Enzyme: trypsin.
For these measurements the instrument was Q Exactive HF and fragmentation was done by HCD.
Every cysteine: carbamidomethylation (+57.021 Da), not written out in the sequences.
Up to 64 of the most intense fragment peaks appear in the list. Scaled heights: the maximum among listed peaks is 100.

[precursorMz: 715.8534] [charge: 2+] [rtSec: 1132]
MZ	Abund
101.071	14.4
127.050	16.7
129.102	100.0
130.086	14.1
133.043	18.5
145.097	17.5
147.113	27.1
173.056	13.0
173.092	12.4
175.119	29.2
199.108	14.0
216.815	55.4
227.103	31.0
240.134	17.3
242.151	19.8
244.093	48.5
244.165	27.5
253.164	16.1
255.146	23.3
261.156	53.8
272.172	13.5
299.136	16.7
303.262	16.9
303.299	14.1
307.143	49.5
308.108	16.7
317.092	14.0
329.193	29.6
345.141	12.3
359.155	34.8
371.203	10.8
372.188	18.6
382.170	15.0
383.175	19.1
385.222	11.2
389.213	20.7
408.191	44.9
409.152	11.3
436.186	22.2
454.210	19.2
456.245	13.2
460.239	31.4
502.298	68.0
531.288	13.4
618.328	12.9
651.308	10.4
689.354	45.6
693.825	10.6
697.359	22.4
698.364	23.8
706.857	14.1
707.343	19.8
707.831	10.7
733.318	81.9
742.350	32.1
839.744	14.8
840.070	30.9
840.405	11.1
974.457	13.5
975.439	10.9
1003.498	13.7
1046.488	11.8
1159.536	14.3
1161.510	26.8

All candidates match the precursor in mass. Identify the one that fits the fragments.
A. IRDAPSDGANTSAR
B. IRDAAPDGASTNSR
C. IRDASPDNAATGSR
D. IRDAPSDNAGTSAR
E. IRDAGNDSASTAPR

IRDAGNDSASTAPR (E). Count the b and y ions that match: 5 for A, 5 for B, 5 for C, 5 for D and 10 for E.

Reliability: secure, 99%
Matched peaks: 175.119 [y1], 272.172 [y2], 531.288 [y5], 689.354 [y7], 975.439 [y10], 1046.488 [y11], 1161.510 [y12], 385.222 [b3], 742.350 [b7], 1159.536 [b12], 255.146 [y2-NH3], 253.164 [b2-NH3], 706.857 [precursor-H2O++], 707.343 [precursor-NH3++]